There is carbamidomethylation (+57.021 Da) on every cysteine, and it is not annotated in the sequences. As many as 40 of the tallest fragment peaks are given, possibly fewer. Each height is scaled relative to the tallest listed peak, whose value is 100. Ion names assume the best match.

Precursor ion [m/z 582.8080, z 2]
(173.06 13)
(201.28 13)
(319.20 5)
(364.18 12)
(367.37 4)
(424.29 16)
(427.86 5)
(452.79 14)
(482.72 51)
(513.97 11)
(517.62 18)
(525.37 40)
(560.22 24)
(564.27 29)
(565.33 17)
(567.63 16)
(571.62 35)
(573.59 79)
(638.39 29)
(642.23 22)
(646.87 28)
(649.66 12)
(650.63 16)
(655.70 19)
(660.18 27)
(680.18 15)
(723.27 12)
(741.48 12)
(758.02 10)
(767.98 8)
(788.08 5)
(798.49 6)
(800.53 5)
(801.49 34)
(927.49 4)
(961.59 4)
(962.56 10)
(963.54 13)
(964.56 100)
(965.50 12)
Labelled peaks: {"y3": 367.37, "y4": 424.29, "y5": 525.37, "y6": 638.39, "y7": 801.49, "y8": 964.56, "y8 2+": 482.72, "b2": 201.28, "b3": 364.18, "b6": 741.48, "b7": 798.49, "b8": 927.49, "a2": 173.06, "p-H2O 2+": 573.59, "y8 isotope": 965.50}
Best match: SIYYITGESK(+4.03)
Match probability: 99%
Elemental formula: C53H77[2H]4N11O18
Monoisotopic mass: 1163.6012 Da
Bond coverage: 7 of 9
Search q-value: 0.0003
Observed mass: 1163.601 Da
Order taken from the database: S1-I2, S9-K10

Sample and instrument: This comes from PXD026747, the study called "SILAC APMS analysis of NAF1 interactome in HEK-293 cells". Source organism: Homo sapiens. Recorded for this sample: strain: Flp-In T-REx 293; material: cells; time: 3 h induction. enzyme=trypsin. The instrument used was LTQ Orbitrap Elite. The fragment scans are low resolution (about ±0.5 m/z).